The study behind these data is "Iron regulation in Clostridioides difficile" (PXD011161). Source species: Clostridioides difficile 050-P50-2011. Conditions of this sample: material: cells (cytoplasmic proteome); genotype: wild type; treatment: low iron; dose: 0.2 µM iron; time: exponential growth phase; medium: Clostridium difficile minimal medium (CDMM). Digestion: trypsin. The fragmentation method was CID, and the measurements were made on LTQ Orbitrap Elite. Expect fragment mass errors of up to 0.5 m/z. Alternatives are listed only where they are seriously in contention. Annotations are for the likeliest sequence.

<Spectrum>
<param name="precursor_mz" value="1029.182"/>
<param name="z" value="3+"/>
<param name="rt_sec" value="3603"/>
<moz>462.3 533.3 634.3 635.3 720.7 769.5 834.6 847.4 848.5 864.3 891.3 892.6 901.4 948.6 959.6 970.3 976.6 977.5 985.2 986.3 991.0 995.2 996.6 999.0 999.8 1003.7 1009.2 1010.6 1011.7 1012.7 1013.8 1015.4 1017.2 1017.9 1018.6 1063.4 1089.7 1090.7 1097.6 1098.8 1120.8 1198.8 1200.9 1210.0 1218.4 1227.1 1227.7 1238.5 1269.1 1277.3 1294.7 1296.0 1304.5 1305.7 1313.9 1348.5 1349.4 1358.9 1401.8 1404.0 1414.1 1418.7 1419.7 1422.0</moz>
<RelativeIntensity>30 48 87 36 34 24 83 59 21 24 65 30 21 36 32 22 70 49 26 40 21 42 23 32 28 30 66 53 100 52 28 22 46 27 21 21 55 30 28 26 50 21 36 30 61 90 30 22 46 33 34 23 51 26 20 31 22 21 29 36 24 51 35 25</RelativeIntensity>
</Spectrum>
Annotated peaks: 1227.1 b22 2+, 634.3 y6, 834.6 b15 2+, 976.6 y9, 891.3 b16 2+, 847.4 y8, 1089.7 y10, 1010.6 b9, 1418.7 y13, 1304.5 y12, 977.5 y9 isotope, 533.3 y5, 995.2 y18 2+, 635.3 y6 isotope, 948.6 b17 2+, 1419.7 y13 isotope, 1294.7 y23 2+, 1277.3 b23 2+, 999.0 b18 2+, 1348.5 b25 2+, 1090.7 y10 isotope, 462.3 y4, 1401.8 y13-NH3, 1097.6 b10, 1305.7 y12 isotope, 1358.9 y24 2+, 848.5 y8 isotope
Top candidate: LGAQQNRLESTQNNLNNTIENVTAAESR (toss-up) or LGAQQNRLESTQNNLNNTLENVTAAESR (toss-up)
I/L variants: identical fragment masses.